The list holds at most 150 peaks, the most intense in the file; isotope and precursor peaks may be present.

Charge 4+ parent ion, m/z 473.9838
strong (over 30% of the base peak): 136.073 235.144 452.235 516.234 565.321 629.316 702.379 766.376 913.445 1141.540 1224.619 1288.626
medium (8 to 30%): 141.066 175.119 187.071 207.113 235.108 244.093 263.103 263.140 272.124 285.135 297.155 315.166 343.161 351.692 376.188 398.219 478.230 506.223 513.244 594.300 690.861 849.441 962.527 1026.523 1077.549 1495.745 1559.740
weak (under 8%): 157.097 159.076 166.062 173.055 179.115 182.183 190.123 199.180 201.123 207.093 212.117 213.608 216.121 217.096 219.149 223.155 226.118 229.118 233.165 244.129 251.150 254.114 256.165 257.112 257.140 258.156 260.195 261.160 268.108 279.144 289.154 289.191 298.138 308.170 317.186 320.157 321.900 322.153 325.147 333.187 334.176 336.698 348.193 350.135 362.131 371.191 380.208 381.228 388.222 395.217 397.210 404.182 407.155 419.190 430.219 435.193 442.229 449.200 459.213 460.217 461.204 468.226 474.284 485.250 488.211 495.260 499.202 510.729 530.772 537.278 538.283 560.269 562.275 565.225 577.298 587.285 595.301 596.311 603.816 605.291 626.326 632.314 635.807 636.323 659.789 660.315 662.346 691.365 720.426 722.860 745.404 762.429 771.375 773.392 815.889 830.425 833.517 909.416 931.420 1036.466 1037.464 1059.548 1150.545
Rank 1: VYADGVFDLFHLGHM[+15.9949]R [99%]
Mods: oxidation on M15; Formula: C87H125N23O23S; Calculated monoisotopic mass: 1891.9039 Da; Error: +1.1 ppm; Explained intensity: 68%; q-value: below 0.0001; Species: Sordaria macrospora; Observed mass: 1891.906 Da
Peaks accounted for:
  136.073 imm Y
  766.376 y6
  235.144 a2
  1224.619 y10-CH4SO
  1288.626 y10
  565.321 y5-CH4SO
  452.235 y4-CH4SO
  702.379 y6-CH4SO
  516.234 y4
  913.445 y7
  629.316 y5
  849.441 y7-CH4SO
  1026.523 y8
  962.527 y8-CH4SO
  263.140 b2
  478.230 a5
  1559.740 y13
  506.223 b5
  244.093 int. ADG
  272.124 int. DGV
  315.166 y5 2+
  1495.745 y13-CH4SO
  398.219 int. LFH
  343.161 int. ADGV
  690.861 y12-CH4SO 2+
  513.244 int. DLFH
  376.188 int. FDL
  175.119 y1
  407.155 int. YADG
  350.135 int. YAD
  459.213 y3
  722.860 y12 2+
  395.217 y3-CH4SO
  258.156 y2-CH4SO
  605.291 b6
  322.153 y2
  577.298 a6
  334.176 b3
  488.211 b5-H2O
  635.807 y10-H2O 2+
  419.190 int. DGVF
  691.365 y12-CH4SO 2+ isotope
  562.275 y9-H2O 2+
  587.285 b6-H2O
  815.889 y14 2+
  771.375 y13-H2O 2+
  449.200 b4
  499.202 y4-NH3
  308.170 int. HLG
  460.217 y3 isotope

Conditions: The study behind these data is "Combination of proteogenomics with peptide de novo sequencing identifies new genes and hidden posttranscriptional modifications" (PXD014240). The specimen is from Sordaria macrospora. The peptides result from digestion with trypsin.